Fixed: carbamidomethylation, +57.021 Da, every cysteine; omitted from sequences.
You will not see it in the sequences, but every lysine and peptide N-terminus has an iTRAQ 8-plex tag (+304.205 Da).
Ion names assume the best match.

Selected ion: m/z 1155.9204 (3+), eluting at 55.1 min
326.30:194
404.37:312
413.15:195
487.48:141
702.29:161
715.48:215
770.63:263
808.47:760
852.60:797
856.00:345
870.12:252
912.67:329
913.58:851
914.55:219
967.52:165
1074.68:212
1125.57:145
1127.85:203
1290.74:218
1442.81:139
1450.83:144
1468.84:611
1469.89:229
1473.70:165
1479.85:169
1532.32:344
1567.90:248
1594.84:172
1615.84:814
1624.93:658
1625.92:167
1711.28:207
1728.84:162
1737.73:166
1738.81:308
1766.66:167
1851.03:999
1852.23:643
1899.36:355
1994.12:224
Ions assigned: 1074.68 [y9+] | 1290.74 [y11+ +SE] | 1615.84 [y14+ +PLD] | 808.47 [y14++] | 1728.84 [y15+ +L] | 404.37 [b1+ +V] | 913.58 [b5+] | 1125.57 [b7+ +PD] | 1468.84 [b10+ +DEV] | 1567.90 [b11+ +V] | 1624.93 [b12+ +G] | 1851.03 [b14+ +IL] | 856.00 [y15-H2O++] | 912.67 [y16-H2O++] | 1450.83 [b10-H2O+] | 914.55 [b5+ isotope] | 1469.89 [b10+ isotope] | 1625.92 [b12+ isotope] | 1852.23 [b14+ isotope]
Proposed sequence: VSFFQPDDEVVGILPLDSEDP[+15.9949]GLCEVIR
Est. probability: 0.30

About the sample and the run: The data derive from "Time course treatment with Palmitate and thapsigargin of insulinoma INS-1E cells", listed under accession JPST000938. Species: Rattus rattus. Digestion enzyme: trypsin. Spectra from LTQ Orbitrap Velos, fragmentation method CID. Low-resolution MS/MS; allow 0.5 m/z on fragment masses.